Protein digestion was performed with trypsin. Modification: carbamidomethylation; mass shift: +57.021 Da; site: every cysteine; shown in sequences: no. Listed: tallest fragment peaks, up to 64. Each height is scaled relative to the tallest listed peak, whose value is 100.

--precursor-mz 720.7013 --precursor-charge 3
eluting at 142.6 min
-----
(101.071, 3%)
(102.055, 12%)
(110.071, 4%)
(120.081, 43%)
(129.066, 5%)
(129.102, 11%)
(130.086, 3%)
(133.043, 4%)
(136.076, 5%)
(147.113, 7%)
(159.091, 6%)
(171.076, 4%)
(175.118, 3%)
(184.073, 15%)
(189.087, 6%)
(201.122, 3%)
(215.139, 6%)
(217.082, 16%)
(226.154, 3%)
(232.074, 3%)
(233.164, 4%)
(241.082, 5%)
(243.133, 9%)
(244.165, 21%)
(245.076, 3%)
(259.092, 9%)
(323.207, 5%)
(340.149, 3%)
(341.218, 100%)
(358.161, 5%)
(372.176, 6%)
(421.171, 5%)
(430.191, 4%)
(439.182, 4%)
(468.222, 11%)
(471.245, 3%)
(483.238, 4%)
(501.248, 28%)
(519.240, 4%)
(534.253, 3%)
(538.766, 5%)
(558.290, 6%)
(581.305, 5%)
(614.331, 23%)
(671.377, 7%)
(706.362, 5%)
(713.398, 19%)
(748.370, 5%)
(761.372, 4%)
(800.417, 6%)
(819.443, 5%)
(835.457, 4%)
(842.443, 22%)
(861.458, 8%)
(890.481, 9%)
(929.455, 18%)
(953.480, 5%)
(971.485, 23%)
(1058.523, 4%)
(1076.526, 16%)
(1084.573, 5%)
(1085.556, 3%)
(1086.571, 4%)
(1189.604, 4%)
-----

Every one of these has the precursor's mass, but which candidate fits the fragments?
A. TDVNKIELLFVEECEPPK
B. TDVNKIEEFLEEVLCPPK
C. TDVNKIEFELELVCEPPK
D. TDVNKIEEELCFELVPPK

Choose B, TDVNKIEEFLEEVLCPPK.

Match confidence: near certain, 99%
Fragment annotation: 102.055 is immonium E | 120.081 is immonium F | 129.102 is y1-H2O+ | 130.086 is y1-NH3+ | 133.043 is immonium C(cam) | 147.113 is y1+ | 189.087 is a2+ | 215.139 is internal IE-CO | 217.082 is b2+ | 226.154 is y2-H2O+ | 241.082 is internal EE-H2O | 243.133 is internal IE | 244.165 is y2+ | 259.092 is internal EE | 323.207 is y3-H2O+ | 340.149 is internal EEV-H2O | 341.218 is y3+ | 358.161 is internal EEV | 372.176 is internal IEE | 430.191 is b4+ | 471.245 is internal LEEV | 483.238 is y4-H2O+ | 501.248 is y4+ | 519.240 is internal IEEF | 538.766 is b9++ | 558.290 is b5+ | 614.331 is y5+ | 671.377 is b6+ | 713.398 is y6+ | 800.417 is b7+ | 842.443 is y7+ | 929.455 is b8+ | 953.480 is y8-H2O+ | 971.485 is y8+ | 1058.523 is b9-H2O+ | 1076.526 is b9+ | 1084.573 is y9+ | 1189.604 is b10+